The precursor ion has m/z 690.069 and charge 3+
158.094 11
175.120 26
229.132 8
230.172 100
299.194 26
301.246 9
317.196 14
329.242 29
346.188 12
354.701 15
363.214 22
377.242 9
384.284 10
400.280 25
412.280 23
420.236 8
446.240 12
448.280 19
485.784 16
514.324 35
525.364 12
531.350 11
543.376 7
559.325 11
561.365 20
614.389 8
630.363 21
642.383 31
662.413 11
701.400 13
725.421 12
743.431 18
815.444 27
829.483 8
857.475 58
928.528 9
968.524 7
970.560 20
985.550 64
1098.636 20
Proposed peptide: (tmt)-VANQTNLLGLNAAIEAAR - 99%
Matched intensity: 73%
Backbone bonds with an ion: 16 of 17
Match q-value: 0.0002
Protein's organism: Desulfitobacterium hafniense
Observed mass: 2067.185 Da
Labelled peaks: 175.120 [y1], 317.196 [y3], 446.240 [y4], 559.325 [y5], 630.363 [y6], 701.400 [y7], 815.444 [y8], 928.528 [y9], 985.550 [y10], 1098.636 [y11], 329.242 [b1], 400.280 [b2], 514.324 [b3], 642.383 [b4], 743.431 [b5], 857.475 [b6], 970.560 [b7], 158.094 [y1-17], 229.132 [y2-17], 968.524 [y10-17], 725.421 [b5-18], 301.246 [a1], 614.389 [a4], 829.483 [a6], 230.172 [tag ion]

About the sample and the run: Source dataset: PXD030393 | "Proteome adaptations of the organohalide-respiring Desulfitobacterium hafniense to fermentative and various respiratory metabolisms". Biological source: Desulfitobacterium hafniense DCB-2. Sample conditions: strain: DCB-2; material: cells; extract: OFF-Gel peptide fraction; fraction: 07. The protein sample was treated with trypsin for digestion. Acquisition details: instrument Orbitrap Fusion Lumos, fragmentation HCD.